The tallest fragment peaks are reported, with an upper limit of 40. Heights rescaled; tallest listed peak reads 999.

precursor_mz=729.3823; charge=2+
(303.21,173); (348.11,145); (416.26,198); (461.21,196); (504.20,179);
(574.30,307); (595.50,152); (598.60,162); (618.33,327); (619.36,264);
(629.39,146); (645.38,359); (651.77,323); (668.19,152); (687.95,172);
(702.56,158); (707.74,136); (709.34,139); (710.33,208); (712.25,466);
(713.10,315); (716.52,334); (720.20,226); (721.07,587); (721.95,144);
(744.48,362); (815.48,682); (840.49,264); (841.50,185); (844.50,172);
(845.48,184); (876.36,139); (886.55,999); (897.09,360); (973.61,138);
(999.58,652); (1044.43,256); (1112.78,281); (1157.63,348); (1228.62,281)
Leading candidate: GVISQELLNEEAR
Match confidence: 90%
Close rivals: none in contention
Modifications: none | Elemental formula: C61H104N18O23 | Theoretical neutral mass: 1456.7522 Da | Mass error: -1.5 ppm | Neutral mass: 1456.750 Da | Order taken from the database: G1-V2, I3-Q5, E10-R13
Interpreted peaks:
(303.21,173) = none; (348.11,145) = none; (416.26,198) = none; (461.21,196) = none; (504.20,179) = y4;
(574.30,307) = none; (595.50,152) = none; (598.60,162) = none; (618.33,327) = y5; (619.36,264) = none;
(629.39,146) = none; (645.38,359) = none; (651.77,323) = y11^2; (668.19,152) = none; (687.95,172) = none;
(702.56,158) = none; (707.74,136) = none; (709.34,139) = b7-18; (710.33,208) = b7-17; (712.25,466) = none;
(713.10,315) = none; (716.52,334) = none; (720.20,226) = prec-18^2; (721.07,587) = none; (721.95,144) = none;
(744.48,362) = none; (815.48,682) = none; (840.49,264) = b8; (841.50,185) = b8 isotope; (844.50,172) = y7;
(845.48,184) = none; (876.36,139) = none; (886.55,999) = none; (897.09,360) = none; (973.61,138) = y8;
(999.58,652) = none; (1044.43,256) = none; (1112.78,281) = none; (1157.63,348) = none; (1228.62,281) = none

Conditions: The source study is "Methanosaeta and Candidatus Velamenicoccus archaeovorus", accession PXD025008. The peptides come from proteins digested with trypsin. Fragmentation by CID; spectra measured on LTQ Orbitrap Velos. Fragment tolerance: 0.5 m/z.